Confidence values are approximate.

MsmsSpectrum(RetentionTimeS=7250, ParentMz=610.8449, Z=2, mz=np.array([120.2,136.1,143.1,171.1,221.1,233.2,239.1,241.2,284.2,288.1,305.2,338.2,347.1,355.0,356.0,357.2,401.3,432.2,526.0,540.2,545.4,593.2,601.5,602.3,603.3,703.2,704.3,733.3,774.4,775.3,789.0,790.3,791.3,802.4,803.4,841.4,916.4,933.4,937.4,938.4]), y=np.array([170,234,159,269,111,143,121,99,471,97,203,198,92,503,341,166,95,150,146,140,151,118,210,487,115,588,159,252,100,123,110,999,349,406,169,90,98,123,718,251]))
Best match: GLLFGMGLSGIR, almost certain, 99%
Mods: none; Chemical formula: C55H93N15O14S; Backbone bonds with an ion: 8 of 11; Protein: Ankyrin repeat domain-containing protein 11 (Ankrd11, E9Q4F7); Residues: 95-106
Peak labels: 288.1 is y2; 432.2 is y4; 545.4 is y5; 602.3 is y6; 733.3 is y7; 790.3 is y8; 937.4 is y9; 526.0 is y10^2+; 171.1 is b2; 284.2 is b3; 933.4 is b10; 143.1 is a2; 120.2 is imm(F); 603.3 is y6 isotope; 791.3 is y8 isotope; 938.4 is y9 isotope

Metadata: Proteolysis was carried out with trypsin. Fragmentation | HCD. Fragment m/z values are accurate only to about 0.5.